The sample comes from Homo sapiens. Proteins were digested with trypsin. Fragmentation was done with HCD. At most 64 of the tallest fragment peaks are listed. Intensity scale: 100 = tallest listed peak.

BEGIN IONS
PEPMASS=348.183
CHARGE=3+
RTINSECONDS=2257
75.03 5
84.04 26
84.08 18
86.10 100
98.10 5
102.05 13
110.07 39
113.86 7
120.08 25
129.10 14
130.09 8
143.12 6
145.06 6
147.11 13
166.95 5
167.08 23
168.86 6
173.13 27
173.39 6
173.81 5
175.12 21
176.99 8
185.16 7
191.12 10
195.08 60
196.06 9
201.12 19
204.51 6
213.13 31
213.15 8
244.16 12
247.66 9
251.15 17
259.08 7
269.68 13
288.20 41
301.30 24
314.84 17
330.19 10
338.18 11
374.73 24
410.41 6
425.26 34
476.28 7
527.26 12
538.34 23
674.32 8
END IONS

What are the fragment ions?
imm(E-H2O) = 84.04; imm(L/I) = 86.10; a_1 = 102.05; imm(H) = 110.07; y_1 = 175.12; y_3 2+ = 213.13; internal LH = 251.15; b_2-H2O = 259.08; y_4 2+ = 269.68; y_2 = 288.20; y_6-H2O 2+ = 374.73; y_3 = 425.26; y_4 = 538.34

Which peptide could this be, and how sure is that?
EM[+15.9949]EVLHLR (95%)

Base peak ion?
The ion observed at m/z 86.10 is imm(L/I). It represents the immonium ion of leucine or isoleucine.

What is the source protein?
Fibroblast growth factor receptor 1 (FGFR1, P11362), residues 322 to 329.

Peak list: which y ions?
y1, y2, y3 and y4.

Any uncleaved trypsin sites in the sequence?
Zero missed sites.